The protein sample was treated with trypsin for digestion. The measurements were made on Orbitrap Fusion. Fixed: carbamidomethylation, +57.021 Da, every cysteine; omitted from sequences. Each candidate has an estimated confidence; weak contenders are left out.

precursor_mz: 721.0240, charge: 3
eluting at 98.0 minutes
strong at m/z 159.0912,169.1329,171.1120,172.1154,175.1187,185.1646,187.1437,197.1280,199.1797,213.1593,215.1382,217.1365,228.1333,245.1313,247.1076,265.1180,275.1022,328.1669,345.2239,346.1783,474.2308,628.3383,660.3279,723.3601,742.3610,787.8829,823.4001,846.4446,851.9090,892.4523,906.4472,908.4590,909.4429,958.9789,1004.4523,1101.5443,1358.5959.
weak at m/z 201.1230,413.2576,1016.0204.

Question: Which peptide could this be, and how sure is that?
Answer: MLTIGAEGAAERDFAPADLGR
Est. probability: 90%

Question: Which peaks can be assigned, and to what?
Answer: 175.1187 = y_1; 345.2239 = y_3; 628.3383 = y_6; 846.4446 = y_8; 723.3601 = y_14 2+; 787.8829 = y_15 2+; 823.4001 = y_16 2+; 851.9090 = y_17 2+; 908.4590 = y_18 2+; 958.9789 = y_19 2+; 245.1313 = b_2; 346.1783 = b_3; 328.1669 = b_3-H2O; 217.1365 = a_2; 171.1120 = int. IG; 187.1437 = int. LT-CO; 197.1280 = int. LT-H2O; 215.1382 = int. LT

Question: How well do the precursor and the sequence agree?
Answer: Error in ppm: -6.1 (calculated m/z 721.0284).

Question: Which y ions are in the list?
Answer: y1, y3, y6, y8, y14, y15, y16, y17, y18 and y19.

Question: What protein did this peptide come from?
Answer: Glutamine amidotransferases class-II domain protein (SPO2029, Q5LRU5, Ruegeria pomeroyi), residues 242 to 262.

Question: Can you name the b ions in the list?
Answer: b2 and b3.